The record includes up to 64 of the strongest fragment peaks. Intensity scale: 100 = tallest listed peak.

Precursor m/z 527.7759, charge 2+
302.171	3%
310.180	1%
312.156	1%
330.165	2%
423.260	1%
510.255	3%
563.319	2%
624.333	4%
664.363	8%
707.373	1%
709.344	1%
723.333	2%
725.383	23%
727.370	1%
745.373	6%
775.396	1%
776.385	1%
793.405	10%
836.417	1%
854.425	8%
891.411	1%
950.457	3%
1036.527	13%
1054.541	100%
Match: K(lac)ETSNLYK
Posterior probability: 75%
Peak assignments: 302.171 is a2, 310.180 is y2, 312.156 is b2-H2O, 330.165 is b2, 423.260 is y3, 624.333 is y5, 707.373 is y6-H2O, 725.383 is y6, 745.373 is b6, 836.417 is y7-H2O, 854.425 is y7, 891.411 is b7-NH3, 1054.541 is precursor

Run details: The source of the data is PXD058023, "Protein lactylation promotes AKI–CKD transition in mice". Species sampled: Mus musculus. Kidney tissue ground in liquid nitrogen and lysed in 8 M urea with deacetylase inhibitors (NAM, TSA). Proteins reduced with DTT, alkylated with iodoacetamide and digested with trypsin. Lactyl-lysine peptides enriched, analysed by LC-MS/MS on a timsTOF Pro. Conditions of this sample: material: kidney. The sample was digested using trypsin. Spectra from timsTOF Pro. The peak lists were processed by MaxQuant, which moves fragments of known charge to their 1+ m/z.